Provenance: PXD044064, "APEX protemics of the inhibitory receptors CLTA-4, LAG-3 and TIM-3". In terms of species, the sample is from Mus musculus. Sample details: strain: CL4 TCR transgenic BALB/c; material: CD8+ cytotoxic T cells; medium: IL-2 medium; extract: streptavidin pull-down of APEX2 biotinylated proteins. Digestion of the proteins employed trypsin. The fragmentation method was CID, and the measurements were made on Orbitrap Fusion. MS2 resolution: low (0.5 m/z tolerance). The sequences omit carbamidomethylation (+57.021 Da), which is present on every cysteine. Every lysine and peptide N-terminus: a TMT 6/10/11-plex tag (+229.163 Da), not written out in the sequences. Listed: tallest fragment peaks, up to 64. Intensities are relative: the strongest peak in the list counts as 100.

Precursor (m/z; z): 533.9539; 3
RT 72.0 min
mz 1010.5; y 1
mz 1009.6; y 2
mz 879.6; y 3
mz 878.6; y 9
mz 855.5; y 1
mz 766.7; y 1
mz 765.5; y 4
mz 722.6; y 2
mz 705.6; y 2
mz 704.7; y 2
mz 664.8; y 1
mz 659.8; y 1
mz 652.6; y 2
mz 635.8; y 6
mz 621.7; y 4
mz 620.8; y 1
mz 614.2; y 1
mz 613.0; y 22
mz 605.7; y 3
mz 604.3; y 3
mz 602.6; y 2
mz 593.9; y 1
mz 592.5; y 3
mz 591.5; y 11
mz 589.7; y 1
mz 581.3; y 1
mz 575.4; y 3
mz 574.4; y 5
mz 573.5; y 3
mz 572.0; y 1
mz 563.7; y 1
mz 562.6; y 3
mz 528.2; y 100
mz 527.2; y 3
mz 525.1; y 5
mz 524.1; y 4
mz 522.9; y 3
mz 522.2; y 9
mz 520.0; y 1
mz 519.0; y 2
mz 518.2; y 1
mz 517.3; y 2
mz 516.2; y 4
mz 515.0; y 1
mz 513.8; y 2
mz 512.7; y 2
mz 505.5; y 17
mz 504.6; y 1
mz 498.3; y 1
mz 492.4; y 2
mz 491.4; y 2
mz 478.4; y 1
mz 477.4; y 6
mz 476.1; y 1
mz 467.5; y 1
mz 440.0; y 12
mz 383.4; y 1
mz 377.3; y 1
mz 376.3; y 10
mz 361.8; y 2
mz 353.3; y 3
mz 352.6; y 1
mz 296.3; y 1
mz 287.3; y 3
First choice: DYQELMNTK - 0.70; alternatively another sequence or form - 0.30
Neutral mass: 1598.840 Da
Assignments:
mz 1010.5; y 1; assignment unassigned
mz 1009.6; y 2; assignment unassigned
mz 879.6; y 3; assignment b5 13C
mz 878.6; y 9; assignment b5
mz 855.5; y 1; assignment unassigned
mz 766.7; y 1; assignment unassigned
mz 765.5; y 4; assignment b4
mz 722.6; y 2; assignment unassigned
mz 705.6; y 2; assignment unassigned
mz 704.7; y 2; assignment unassigned
mz 664.8; y 1; assignment unassigned
mz 659.8; y 1; assignment unassigned
mz 652.6; y 2; assignment unassigned
mz 635.8; y 6; assignment unassigned
mz 621.7; y 4; assignment unassigned
mz 620.8; y 1; assignment unassigned
mz 614.2; y 1; assignment unassigned
mz 613.0; y 22; assignment b8 2+
mz 605.7; y 3; assignment unassigned
mz 604.3; y 3; assignment unassigned
mz 602.6; y 2; assignment unassigned
mz 593.9; y 1; assignment unassigned
mz 592.5; y 3; assignment y3 13C
mz 591.5; y 11; assignment y3
mz 589.7; y 1; assignment unassigned
mz 581.3; y 1; assignment unassigned
mz 575.4; y 3; assignment unassigned
mz 574.4; y 5; assignment y3-NH3
mz 573.5; y 3; assignment y3-H2O
mz 572.0; y 1; assignment unassigned
mz 563.7; y 1; assignment unassigned
mz 562.6; y 3; assignment b7 2+
mz 528.2; y 100; assignment p-H2O 3+
mz 527.2; y 3; assignment unassigned
mz 525.1; y 5; assignment unassigned
mz 524.1; y 4; assignment unassigned
mz 522.9; y 3; assignment unassigned
mz 522.2; y 9; assignment unassigned
mz 520.0; y 1; assignment unassigned
mz 519.0; y 2; assignment unassigned
mz 518.2; y 1; assignment unassigned
mz 517.3; y 2; assignment unassigned
mz 516.2; y 4; assignment unassigned
mz 515.0; y 1; assignment unassigned
mz 513.8; y 2; assignment unassigned
mz 512.7; y 2; assignment unassigned
mz 505.5; y 17; assignment b6 2+
mz 504.6; y 1; assignment unassigned
mz 498.3; y 1; assignment unassigned
mz 492.4; y 2; assignment unassigned
mz 491.4; y 2; assignment unassigned
mz 478.4; y 1; assignment y2 13C
mz 477.4; y 6; assignment y2
mz 476.1; y 1; assignment unassigned
mz 467.5; y 1; assignment unassigned
mz 440.0; y 12; assignment b5 2+
mz 383.4; y 1; assignment unassigned
mz 377.3; y 1; assignment y1 13C
mz 376.3; y 10; assignment y1
mz 361.8; y 2; assignment y4 2+
mz 353.3; y 3; assignment unassigned
mz 352.6; y 1; assignment unassigned
mz 296.3; y 1; assignment unassigned
mz 287.3; y 3; assignment unassigned